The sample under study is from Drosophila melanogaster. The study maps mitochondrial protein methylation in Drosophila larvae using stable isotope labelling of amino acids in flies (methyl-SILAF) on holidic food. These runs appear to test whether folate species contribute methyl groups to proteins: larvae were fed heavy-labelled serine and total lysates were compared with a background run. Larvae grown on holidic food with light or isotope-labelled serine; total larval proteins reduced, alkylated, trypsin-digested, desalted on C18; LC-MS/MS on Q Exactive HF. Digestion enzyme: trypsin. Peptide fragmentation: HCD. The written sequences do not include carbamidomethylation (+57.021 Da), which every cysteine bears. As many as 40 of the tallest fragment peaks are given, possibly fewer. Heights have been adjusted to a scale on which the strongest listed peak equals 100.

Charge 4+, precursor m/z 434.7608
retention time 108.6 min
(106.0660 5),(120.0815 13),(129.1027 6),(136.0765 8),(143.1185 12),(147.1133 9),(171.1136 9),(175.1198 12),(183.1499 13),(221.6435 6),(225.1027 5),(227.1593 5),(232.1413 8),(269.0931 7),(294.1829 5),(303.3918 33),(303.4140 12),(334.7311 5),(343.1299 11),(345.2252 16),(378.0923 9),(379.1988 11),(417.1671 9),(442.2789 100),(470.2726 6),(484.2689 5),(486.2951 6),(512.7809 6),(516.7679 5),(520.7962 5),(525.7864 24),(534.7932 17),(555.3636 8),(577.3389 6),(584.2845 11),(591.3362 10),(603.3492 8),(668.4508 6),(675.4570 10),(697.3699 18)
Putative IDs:
1) RRGNLCPITILPLGR: firm, 99%
Modified residues: only the fixed ones | Chemical formula: C75H134N26O19S | Calculated mass: 1735.0039 Da | Mass error: +5.8 ppm | Intensity explained: 51% | Cleavages seen: 7 of 14 | Order taken from the database: R1-C6, P7-T9
Peaks accounted for: y1 +R (175.1198) | y2 +G (232.1413) | y3 +L (345.2252) | y4 +P (442.2789) | y4++ (221.6435) | y5 +L (555.3636) | y6 +I (668.4508) | y6++ (334.7311) | b6++ (379.1988) | b9++ +PIT (534.7932) | b10++ +I (591.3362) | b9-H2O++ (525.7864) | int(LG-CO) (143.1185) | int(LG) (171.1136)